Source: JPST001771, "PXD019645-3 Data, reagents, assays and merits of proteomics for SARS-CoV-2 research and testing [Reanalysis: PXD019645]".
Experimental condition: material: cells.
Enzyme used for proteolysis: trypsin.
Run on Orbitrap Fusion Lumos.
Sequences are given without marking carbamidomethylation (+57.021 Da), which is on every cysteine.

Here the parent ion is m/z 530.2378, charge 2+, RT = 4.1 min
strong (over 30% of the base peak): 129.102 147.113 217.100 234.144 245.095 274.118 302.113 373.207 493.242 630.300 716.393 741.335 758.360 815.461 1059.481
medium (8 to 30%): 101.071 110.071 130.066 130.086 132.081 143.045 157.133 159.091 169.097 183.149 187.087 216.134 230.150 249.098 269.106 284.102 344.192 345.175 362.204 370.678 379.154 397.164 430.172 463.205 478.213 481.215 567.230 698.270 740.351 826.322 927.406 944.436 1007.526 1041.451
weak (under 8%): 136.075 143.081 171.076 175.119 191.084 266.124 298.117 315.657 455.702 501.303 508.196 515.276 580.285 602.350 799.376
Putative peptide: DWQHMQSK [very strong]
Modifications: none
Formula: C45H66N14O14S
Calculated monoisotopic mass: 1058.4604 Da
Precursor error: +0.6 ppm
Intensity explained: 57%
Cleavages seen: 7 of 7
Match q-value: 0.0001
Measured neutral mass: 1058.461 Da
Marked peaks: 147.11 y1+ +K, 234.14 y2+ +S, 362.20 y3+ +Q, 493.24 y4+ +M, 630.30 y5+ +H, 315.66 y5++, 758.36 y6+ +Q, 944.44 y7+ +W, 302.11 b2+ +DW, 430.17 b3+ +Q, 567.23 b4+ +H, 698.27 b5+ +M, 826.32 b6+ +Q, 129.10 y1-H2O+, 130.09 y1-NH3+, 216.13 y2-H2O+, 344.19 y3-H2O+, 345.18 y3-NH3+, 740.35 y6-H2O+, 741.34 y6-NH3+, 370.68 y6-H2O++, 927.41 y7-NH3+, 284.10 b2-H2O+, 274.12 a2+, 266.12 QH internal, 269.11 HM internal, 397.16 QHM internal, 101.07 imm. Q, 110.07 imm. H, 159.09 imm. W